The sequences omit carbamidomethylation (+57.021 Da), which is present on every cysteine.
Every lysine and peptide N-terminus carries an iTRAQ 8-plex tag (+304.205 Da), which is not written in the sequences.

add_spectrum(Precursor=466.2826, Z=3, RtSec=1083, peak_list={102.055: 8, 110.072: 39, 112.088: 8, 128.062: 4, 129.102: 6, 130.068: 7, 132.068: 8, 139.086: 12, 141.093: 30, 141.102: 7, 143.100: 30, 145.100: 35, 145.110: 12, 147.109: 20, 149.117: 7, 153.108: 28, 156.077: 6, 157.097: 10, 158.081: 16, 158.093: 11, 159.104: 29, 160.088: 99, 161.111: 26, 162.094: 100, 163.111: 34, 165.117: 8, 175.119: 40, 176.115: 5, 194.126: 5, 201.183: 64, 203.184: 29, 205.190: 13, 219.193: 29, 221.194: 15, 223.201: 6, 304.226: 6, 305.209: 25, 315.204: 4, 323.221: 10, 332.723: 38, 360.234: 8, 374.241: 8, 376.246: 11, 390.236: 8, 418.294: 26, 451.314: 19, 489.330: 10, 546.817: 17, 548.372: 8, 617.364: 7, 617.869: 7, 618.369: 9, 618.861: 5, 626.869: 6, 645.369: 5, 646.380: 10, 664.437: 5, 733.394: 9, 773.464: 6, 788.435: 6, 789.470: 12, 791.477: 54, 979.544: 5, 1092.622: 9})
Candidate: LAEDGKR
Reliability: fairly high, 90%
Next best: none
Modifications: only the fixed ones
Molecular formula: C46[13C]14H105N17[15N]2O18
Mass error: -2.5 ppm
Intensity explained: 17%
Cleavages seen: 5 of 6
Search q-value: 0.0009
Organism: Homo sapiens
Measured neutral mass: 1395.826 Da
Stretches of unproven order: G5-K6
What each peak is: 102.06 -> immonium E, 112.09 -> immonium R-NH3, 158.09 -> y1-NH3, 175.12 -> y1, 305.21 -> intact tag, 332.72 -> y3^2, 390.24 -> y4^2, 418.29 -> b1, 489.33 -> b2, 618.37 -> b3, 664.44 -> y3, 733.39 -> b4, 979.54 -> y6

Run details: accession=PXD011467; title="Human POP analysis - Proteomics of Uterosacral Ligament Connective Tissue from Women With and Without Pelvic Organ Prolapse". This sample is of Homo sapiens origin. The sample: material: uterosacral ligament connective tissue. Proteolysis: trypsin. Spectrometer: Q Exactive.